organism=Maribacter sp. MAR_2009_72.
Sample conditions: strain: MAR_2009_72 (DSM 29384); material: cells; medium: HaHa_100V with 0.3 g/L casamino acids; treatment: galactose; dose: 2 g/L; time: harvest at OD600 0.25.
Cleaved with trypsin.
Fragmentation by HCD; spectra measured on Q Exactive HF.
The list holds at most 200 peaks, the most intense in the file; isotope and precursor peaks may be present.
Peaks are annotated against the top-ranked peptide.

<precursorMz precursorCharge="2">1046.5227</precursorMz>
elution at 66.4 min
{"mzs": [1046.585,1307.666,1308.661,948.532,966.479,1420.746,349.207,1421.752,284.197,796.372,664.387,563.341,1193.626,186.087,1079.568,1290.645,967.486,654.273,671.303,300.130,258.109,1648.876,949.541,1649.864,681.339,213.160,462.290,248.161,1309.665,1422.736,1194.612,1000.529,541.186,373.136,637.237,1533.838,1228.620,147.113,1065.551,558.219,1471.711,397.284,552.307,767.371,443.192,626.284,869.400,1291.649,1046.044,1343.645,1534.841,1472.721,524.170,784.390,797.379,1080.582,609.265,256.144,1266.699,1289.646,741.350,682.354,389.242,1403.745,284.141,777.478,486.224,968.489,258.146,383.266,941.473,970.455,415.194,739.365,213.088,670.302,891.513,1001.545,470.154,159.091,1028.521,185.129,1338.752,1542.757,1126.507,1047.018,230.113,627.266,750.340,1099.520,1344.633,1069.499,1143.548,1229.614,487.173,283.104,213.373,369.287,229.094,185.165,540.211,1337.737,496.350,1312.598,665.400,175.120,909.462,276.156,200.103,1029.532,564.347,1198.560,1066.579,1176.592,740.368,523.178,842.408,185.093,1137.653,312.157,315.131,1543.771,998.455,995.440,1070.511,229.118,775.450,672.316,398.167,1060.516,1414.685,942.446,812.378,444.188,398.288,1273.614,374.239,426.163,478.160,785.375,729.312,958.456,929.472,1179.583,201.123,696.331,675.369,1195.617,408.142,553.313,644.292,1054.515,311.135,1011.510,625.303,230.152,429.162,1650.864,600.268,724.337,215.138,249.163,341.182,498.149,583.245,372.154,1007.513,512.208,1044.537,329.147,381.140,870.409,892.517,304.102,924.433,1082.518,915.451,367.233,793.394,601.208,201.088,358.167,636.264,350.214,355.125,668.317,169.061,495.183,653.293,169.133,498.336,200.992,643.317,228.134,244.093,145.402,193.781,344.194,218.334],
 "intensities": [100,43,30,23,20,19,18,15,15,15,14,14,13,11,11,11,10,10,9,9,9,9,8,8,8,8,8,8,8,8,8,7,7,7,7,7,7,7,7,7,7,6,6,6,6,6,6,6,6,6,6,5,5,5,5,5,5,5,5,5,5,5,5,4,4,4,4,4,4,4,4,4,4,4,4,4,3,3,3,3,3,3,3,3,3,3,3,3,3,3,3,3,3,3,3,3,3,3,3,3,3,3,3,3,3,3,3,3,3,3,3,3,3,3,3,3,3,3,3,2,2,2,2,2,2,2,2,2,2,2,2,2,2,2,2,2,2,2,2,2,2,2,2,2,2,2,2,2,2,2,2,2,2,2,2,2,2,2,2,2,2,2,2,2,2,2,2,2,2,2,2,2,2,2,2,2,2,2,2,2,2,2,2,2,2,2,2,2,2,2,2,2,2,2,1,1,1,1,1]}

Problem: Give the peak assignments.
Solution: y1 at 147.11; y2 at 248.16; y3 at 349.21; y4 at 462.29; y5 at 563.34; y6 at 664.39; y7 at 777.48; y8 at 891.51; y9 at 948.53; b2 at 186.09; b3 at 300.13; y2-H2O at 230.15; b2-NH3 at 169.06; b3-NH3 at 283.10; y2 isotope at 249.16; y3 isotope at 350.21; y5 isotope at 564.35; y8 isotope at 892.52; y9 isotope at 949.54

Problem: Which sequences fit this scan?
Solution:
#1 ANNQDLINNM[Oxidation]GNLTTLTTK (99%)

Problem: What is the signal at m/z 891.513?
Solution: m/z 891.513 represents y8, namely the last 8 residues (NLTTLTTK), charge 1+.